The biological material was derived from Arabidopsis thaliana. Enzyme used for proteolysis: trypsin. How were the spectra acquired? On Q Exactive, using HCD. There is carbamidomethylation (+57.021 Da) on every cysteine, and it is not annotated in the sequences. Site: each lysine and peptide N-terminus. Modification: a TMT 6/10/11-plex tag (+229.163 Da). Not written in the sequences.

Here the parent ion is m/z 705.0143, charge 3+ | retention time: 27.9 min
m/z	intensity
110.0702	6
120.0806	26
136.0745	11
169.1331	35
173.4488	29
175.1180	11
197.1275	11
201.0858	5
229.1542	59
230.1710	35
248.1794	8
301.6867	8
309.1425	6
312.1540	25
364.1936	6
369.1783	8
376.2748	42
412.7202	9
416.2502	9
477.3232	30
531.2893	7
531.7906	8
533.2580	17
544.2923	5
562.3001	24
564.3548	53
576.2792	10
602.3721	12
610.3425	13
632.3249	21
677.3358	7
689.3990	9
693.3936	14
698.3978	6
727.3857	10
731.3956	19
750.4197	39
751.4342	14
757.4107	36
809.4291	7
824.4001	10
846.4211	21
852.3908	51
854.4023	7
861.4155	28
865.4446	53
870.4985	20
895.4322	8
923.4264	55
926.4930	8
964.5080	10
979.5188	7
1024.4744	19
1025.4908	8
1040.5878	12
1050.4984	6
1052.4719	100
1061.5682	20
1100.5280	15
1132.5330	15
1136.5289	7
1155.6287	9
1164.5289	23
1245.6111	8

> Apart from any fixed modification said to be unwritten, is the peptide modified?
No.

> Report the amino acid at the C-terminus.
K, lysine.

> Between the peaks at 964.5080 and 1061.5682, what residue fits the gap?
The interval measures 97.0602 and matches proline (P), residue mass 97.0528.

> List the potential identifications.
WCEFAEPVDGESTK
Conf.: secure, 99%

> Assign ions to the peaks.
b6 (1052.4719); b5 (923.4264); y3 (564.3548); y6 (865.4446); b4 (852.3908); y1 (376.2748); y5 (750.4197); tag ion (230.1710); internal-PV-CO (169.1331); y2 (477.3232); immonium F (120.0806); internal-PVD (312.1540); y8 (1061.5682); a6 (1024.4744); y4 (693.3936); internal-PV (197.1275); a4 (824.4001); y7 (964.5080); b2 (576.2792); b1 (416.2502); y8^2 13C (531.7906); internal-PVDG (369.1783); a5 (895.4322); y8^2 (531.2893); internal-AE (201.0858)

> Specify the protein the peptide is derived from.
Beta-ureidopropionase (PYD3, Q8H183), residues 152 to 165 (other genes whose proteins hold it: 1).

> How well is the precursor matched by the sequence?
-1.4 ppm, based on a calculated m/z of 705.0153.

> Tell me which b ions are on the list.
b1, b2, b4, b5 and b6.

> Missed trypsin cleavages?
No missed sites.